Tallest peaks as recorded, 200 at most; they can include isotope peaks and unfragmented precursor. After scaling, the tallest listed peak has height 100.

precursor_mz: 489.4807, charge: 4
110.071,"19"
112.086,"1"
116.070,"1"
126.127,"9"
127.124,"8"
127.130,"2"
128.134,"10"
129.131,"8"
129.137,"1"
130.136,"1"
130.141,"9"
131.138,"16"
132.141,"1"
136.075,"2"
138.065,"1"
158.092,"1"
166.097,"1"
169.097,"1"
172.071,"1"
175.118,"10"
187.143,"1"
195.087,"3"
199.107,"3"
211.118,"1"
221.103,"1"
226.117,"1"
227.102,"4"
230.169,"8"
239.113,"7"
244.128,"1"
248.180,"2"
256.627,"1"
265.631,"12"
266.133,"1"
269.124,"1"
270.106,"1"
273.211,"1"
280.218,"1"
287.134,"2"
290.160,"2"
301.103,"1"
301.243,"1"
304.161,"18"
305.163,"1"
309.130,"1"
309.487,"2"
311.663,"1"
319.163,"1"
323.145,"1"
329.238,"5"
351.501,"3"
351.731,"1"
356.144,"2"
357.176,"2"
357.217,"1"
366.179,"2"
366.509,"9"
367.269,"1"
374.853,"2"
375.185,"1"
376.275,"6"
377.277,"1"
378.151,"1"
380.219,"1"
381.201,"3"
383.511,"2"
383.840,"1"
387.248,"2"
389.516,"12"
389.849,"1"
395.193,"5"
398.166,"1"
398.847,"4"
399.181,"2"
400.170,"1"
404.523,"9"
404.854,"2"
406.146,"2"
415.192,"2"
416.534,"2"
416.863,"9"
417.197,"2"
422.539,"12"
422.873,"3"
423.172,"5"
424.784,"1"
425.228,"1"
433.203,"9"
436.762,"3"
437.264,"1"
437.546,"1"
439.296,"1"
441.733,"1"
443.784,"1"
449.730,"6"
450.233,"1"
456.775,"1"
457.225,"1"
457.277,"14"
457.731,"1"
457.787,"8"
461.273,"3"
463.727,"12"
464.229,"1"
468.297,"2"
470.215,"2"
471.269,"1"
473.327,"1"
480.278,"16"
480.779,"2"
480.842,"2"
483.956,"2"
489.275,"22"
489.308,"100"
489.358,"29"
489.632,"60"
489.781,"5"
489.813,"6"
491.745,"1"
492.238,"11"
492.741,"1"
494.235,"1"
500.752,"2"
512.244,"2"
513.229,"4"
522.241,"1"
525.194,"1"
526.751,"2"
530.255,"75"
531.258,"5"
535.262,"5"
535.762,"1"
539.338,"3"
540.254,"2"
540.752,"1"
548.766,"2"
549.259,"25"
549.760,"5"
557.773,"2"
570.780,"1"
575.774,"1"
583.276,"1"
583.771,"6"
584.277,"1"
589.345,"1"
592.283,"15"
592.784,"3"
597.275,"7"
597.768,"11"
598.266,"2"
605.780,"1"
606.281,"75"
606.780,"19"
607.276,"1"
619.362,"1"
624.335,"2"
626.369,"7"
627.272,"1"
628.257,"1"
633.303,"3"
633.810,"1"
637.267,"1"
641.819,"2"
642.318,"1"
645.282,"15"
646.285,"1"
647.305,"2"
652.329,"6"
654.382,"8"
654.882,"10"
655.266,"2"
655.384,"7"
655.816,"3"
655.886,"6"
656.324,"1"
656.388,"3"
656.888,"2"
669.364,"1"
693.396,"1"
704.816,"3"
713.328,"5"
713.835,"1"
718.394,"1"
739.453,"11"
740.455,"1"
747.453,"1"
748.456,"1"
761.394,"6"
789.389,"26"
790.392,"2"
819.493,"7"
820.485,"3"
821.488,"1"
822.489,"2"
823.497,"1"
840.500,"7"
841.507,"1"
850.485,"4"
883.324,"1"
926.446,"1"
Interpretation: [TMT6plex]-VC[Carbamidomethyl]YHHGNNVDPEER
Match confidence: 99%
Alternatives: none found
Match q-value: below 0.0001
Source protein: FAD dependent oxidoreductase domain-containing protein (PIPOX, A0ABI8ALK1)
Position in protein: 272-285
Species: Felis catus
Residues the ladder does not order: C2-Y3
Fragment assignments: b8²⁺ = 606.281, y4 = 530.255, b4 = 789.389, b7²⁺ = 549.259, b8²⁺+i = 606.780, imm(H) = 110.071, y2 = 304.161, tag reporter = 131.138, y5 = 645.282, b5²⁺ = 463.727, y4²⁺ = 265.631, b8-NH3²⁺ = 597.768, b6²⁺ = 492.238, tag reporter = 128.134, y1 = 175.118, y3 = 433.203, tag reporter = 126.127, b8³⁺ = 404.523, tag reporter = 130.141, b7³⁺ = 366.509, tag reporter = 129.131, tag reporter = 127.124, cleaved tag = 230.169, b8-H2O²⁺ = 597.275, b3 = 652.329, a4 = 761.394, internal HGNN = 423.172, b10²⁺ = 713.328, y4+i = 531.258, b1 = 329.238, b7²⁺+i = 549.760, y4-NH3 = 513.229, internal PE = 227.102, b10-NH3²⁺ = 704.816, b9²⁺ = 655.816, a2 = 461.273, internal PE-CO = 199.107, internal HG = 195.087, y3-H2O = 415.192, b8³⁺+i = 404.854, b7-H2O²⁺ = 540.254, b4+i = 790.392, y2-NH3 = 287.134, b8-NH3²⁺+i = 598.266, a3 = 624.335, imm(Y) = 136.075, internal PEE = 356.144, tag reporter = 127.130, b5³⁺ = 309.487, y4-H2O = 512.244, b9-NH3²⁺ = 647.305, a1 = 301.243, y5+i = 646.285, y1-NH3 = 158.092, b6²⁺+i = 492.741, b5²⁺+i = 464.229, internal HGN = 309.130, b9³⁺ = 437.546, tag reporter+i = 132.141, tag reporter = 129.137, y5-H2O = 627.272, y4-H2O²⁺ = 256.627, b5 = 926.446, b7-H2O²⁺+i = 540.752, y5²⁺ = 323.145, y2+i = 305.163, internal GN = 172.071, b10²⁺+i = 713.835, tag reporter = 130.136, y4²⁺+i = 266.133, y5-NH3 = 628.257, imm(R-NH3) = 112.086

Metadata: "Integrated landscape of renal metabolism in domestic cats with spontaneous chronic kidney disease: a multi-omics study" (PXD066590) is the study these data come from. Material from Felis catus was analysed. Conditions of this sample: material: kidney cortex. Protease used: trypsin. Recorded on Orbitrap Fusion Lumos.